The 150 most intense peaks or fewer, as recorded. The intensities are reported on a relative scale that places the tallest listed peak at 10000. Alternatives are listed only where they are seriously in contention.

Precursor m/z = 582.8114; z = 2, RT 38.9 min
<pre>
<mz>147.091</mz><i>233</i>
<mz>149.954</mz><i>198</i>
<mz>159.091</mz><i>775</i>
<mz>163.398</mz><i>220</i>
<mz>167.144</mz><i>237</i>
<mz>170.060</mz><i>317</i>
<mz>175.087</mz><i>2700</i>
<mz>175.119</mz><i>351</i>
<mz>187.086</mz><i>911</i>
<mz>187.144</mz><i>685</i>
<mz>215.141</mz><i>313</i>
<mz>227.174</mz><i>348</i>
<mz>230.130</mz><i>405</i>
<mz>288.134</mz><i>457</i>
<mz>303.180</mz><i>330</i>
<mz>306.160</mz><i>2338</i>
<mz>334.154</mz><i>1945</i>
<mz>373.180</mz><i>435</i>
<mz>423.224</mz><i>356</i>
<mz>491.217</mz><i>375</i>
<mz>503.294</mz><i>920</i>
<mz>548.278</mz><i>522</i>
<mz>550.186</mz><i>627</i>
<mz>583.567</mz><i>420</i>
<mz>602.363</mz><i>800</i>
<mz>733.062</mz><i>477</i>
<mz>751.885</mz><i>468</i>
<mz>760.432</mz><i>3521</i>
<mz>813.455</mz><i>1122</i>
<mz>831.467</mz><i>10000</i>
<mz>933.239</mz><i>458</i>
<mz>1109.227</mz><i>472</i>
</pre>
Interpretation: FWAGTVISQR
Estimated probability: 99%
Formula: C54H81N15O14 | Mass error: -0.4 ppm | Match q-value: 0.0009 | Neutral mass: 1163.608 Da
Fragment ions: 159.091 [imm W] | 175.119 [y1] | 303.180 [y2] | 306.160 [a2] | 334.154 [b2] | 373.180 [y3-17] | 503.294 [y4] | 602.363 [y5] | 760.432 [y7] | 813.455 [y8-18] | 831.467 [y8]

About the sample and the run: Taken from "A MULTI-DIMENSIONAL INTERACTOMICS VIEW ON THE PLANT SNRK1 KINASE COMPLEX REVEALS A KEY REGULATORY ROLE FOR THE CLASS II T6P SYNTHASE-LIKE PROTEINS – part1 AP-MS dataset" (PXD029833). The analysed material came from Arabidopsis thaliana. Proteolysis was carried out with trypsin.